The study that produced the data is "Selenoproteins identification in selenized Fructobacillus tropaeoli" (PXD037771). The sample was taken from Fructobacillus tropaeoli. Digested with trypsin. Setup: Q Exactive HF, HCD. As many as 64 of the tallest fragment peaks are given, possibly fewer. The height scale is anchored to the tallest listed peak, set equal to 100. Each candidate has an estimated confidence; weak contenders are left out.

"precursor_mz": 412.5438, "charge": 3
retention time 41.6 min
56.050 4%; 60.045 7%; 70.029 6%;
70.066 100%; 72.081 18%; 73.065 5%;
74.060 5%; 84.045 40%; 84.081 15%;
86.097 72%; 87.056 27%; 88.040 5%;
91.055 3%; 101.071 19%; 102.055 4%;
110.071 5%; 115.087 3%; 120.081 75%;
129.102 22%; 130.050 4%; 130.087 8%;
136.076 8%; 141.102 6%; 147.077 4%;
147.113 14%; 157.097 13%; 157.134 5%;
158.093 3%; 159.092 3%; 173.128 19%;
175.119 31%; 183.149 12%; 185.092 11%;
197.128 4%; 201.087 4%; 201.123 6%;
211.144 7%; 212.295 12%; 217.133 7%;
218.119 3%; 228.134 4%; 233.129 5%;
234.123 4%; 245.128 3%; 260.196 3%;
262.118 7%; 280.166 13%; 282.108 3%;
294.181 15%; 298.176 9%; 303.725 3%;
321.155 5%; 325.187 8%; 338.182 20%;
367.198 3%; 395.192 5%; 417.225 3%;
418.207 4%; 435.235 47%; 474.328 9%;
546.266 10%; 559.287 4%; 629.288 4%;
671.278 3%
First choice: SPINFNQPYR - 99%
Formula: C56H82N16O16; Monoisotopic mass: 1234.6095 Da; Intensity explained: 70%; Bonds covered: 6 of 9
Marked peaks: y1 at 175.12; y2 at 338.18; y3 at 435.24; y3^2 at 218.12; b2 at 185.09; b3 at 298.18; b5 at 559.29; y1-NH3 at 158.09; y2-NH3 at 321.16; y3-H2O at 417.23; y3-NH3 at 418.21; y4-NH3 at 546.27; b3-H2O at 280.17; b4-NH3 at 395.19; a1 at 60.05; a2 at 157.10; int PI-CO at 183.15; int PI at 211.14; int IN at 228.13; int NF-CO at 234.12; int NF at 262.12; int PIN at 325.19; imm(P) at 70.07; imm(Q-NH3) at 84.05; imm(L/I) at 86.10; imm(N) at 87.06; imm(Q) at 101.07; imm(F) at 120.08; imm(Y) at 136.08